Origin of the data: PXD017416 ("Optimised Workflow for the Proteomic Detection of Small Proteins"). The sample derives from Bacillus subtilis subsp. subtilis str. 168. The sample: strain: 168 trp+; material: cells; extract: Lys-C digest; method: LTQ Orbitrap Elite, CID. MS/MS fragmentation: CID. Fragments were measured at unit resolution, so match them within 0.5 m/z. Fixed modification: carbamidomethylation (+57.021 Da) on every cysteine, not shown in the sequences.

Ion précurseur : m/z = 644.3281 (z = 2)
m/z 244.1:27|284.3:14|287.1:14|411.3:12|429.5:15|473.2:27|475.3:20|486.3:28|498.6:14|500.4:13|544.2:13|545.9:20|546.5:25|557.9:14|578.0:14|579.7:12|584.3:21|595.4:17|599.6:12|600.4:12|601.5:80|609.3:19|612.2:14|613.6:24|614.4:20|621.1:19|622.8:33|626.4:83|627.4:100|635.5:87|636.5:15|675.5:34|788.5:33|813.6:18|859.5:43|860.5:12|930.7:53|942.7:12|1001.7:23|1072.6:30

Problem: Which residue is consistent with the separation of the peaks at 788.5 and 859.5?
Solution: The gap is 71.0, which matches alanine (A), residue mass 71.0.

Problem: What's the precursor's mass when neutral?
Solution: Take the m/z, subtract 1.00728, multiply what remains by 2, and you get 1286.642 Da.

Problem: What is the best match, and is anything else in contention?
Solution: SQAAAALEAEQAK - 99%

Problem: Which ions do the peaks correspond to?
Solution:
287.1 b3
411.3 b5-H2O
429.5 b5
475.3 y4
500.4 b6
546.5 y5
595.4 b7-H2O
613.6 b7
635.5 p-H2O^2
675.5 y6
788.5 y7
813.6 b9
859.5 y8
860.5 y8+i
930.7 y9
942.7 b10
1001.7 y10
1072.6 y11

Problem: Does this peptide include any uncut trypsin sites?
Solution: No missed sites.

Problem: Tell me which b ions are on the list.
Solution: b3, b5, b6, b7, b9 and b10.

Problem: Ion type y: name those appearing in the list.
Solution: y4, y5, y6, y7, y8, y9, y10 and y11.

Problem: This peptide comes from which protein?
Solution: PTS system mannitol-specific EIICB component (mtlA, P42956), residues 365 to 377.